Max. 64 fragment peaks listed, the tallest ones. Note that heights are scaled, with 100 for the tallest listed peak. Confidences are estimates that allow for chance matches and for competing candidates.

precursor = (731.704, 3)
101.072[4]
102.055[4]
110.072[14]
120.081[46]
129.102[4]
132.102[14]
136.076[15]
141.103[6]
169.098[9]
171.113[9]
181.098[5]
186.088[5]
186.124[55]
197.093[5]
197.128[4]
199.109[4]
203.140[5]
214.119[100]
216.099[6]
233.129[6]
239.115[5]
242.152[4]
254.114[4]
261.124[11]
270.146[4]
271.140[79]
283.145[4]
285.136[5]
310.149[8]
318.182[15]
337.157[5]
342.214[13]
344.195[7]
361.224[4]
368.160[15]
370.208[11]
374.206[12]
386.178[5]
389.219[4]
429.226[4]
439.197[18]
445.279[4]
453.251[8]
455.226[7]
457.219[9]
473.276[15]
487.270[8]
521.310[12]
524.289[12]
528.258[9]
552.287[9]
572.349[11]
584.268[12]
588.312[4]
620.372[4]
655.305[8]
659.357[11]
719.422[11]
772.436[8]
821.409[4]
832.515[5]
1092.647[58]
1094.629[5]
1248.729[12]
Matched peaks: 101.072 is immonium Q, 102.055 is immonium E, 110.072 is immonium H, 120.081 is immonium F, 132.102 is y1, 136.076 is immonium Y, 171.113 is b2, 203.140 is y2, 270.146 is internal-APT, 310.149 is internal-ATH, 318.182 is b3, 368.160 is internal-GFY, 439.197 is internal-GFYA, 455.226 is internal-PTAGQ, 457.219 is internal-ATHF, 487.270 is y4, 524.289 is a5, 552.287 is b5, 584.268 is internal-PTAGQE, 588.312 is y5, 659.357 is y6, 772.436 is y7, 821.409 is b8
Assignment: LGFYAPTAGQEASQIATHFAL
Probability: 0.98
Mods: none
Chemical formula: C101H149N25O30
Calculated mass: 2192.0902 Da
Explained intensity: 32%
Cleavages seen: 10 of 20
From protein: Pyruvate dehydrogenase E1 component subunit alpha (pdhA, P21881)
Protein positions: 75-95
Organism: Bacillus subtilis
Peptide ends: one end was not made by the enzyme

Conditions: Taxonomy: Bacillus subtilis subsp. subtilis str. 168. Sample details: strain: 168. Enzymatic digestion was performed using trypsin. Measurements were performed with Q Exactive as the instrument.